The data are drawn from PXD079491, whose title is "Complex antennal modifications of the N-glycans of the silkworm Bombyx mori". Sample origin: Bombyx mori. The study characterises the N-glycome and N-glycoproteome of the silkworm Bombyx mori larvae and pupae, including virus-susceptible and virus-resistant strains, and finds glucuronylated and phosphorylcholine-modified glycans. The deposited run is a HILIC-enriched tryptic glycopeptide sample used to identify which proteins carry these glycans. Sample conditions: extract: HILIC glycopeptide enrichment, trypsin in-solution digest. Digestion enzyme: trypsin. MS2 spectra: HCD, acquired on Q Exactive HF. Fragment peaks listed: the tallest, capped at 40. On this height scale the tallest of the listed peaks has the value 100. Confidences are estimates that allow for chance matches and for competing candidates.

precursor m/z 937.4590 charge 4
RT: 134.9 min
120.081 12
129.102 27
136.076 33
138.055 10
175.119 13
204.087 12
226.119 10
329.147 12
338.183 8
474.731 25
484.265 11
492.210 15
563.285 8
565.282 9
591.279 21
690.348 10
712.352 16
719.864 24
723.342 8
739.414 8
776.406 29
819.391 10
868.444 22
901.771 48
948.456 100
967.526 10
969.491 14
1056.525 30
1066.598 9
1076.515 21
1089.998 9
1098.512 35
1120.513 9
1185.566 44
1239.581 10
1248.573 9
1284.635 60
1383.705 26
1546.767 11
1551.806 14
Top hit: [Carbamidomethyl]-VSLKPEQQVEDQLPLEQNFNNYQPQQQEYR (prob. 35%) or another sequence or form (prob. 65%)
Marked peaks: 175.119 y1 +R | 338.183 y2 +Y | 723.342 y5 +QQE | 948.456 y7 +PQ | 474.731 y7²⁺ | 1076.515 y8 +Q | 1239.581 y9 +Y | 1098.512 y17²⁺ | 967.526 b8 | 484.265 b8²⁺ | 1066.598 b9 +V | 719.864 b12²⁺ +EDQ | 1551.806 b13 +L | 776.406 b13²⁺ | 1089.998 y17-NH3²⁺ | 226.119 b2-H2O | 129.102 a1 | 120.081 immonium F | 136.076 immonium Y